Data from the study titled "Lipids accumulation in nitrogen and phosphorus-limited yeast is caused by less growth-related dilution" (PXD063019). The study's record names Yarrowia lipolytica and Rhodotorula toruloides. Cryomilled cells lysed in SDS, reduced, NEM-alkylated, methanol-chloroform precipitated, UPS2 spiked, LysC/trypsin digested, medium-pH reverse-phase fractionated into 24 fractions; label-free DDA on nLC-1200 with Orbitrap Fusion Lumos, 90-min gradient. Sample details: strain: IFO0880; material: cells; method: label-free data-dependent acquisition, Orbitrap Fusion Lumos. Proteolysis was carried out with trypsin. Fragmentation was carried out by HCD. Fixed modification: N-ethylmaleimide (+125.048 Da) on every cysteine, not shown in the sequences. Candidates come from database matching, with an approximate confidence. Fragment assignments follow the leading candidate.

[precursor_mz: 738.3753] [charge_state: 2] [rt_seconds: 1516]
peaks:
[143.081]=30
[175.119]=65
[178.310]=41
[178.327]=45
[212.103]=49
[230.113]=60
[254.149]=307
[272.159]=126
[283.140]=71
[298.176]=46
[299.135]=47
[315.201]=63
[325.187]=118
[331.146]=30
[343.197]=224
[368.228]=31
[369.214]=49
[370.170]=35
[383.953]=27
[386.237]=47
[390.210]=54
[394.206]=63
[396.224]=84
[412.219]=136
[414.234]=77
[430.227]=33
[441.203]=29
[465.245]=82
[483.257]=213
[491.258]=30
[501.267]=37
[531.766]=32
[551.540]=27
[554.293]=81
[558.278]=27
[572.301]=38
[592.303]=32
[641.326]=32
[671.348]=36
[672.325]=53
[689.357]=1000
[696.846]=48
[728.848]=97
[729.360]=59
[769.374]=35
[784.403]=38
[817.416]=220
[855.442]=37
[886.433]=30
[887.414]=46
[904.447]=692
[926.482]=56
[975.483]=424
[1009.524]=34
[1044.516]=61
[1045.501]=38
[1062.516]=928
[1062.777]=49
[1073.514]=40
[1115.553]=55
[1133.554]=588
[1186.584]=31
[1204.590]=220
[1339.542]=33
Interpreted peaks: y6 (689.36) | y10 (1062.52) | y8 (904.45) | y11 (1133.55) | y9 (975.48) | b3-H2O (254.15) | b4 (343.20) | y12 (1204.59) | y7 (817.42) | b6-H2O (483.26) | b3 (272.16) | b4-H2O (325.19) | b5-H2O (396.22) | b7-H2O (554.29) | b5 (414.23) | y1 (175.12) | a4 (315.20) | internal AAS (230.11) | y3 (390.21) | y6-NH3 (672.33) | internal AAS-H2O (212.10) | a5 (386.24) | y8-NH3 (887.41) | b7 (572.30) | b6 (501.27) | y6-H2O (671.35) | y10²⁺ (531.77) | b8-H2O (641.33) | y5 (592.30) | y12-H2O (1186.58) | y8-H2O (886.43) | internal AA (143.08) | y4 (491.26) | y11-H2O²⁺ (558.28)
Candidate peptides:
* ASLAASASQPTTSQR: very high
Modified residues: none; Molecular formula: C59H102N20O24; Calculated mass: 1474.7376 Da; Error: -1.0 ppm; Matched intensity: 81%; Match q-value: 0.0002; Neutral mass: 1474.736 Da; Order taken from the database: A1-L3, S13-Q14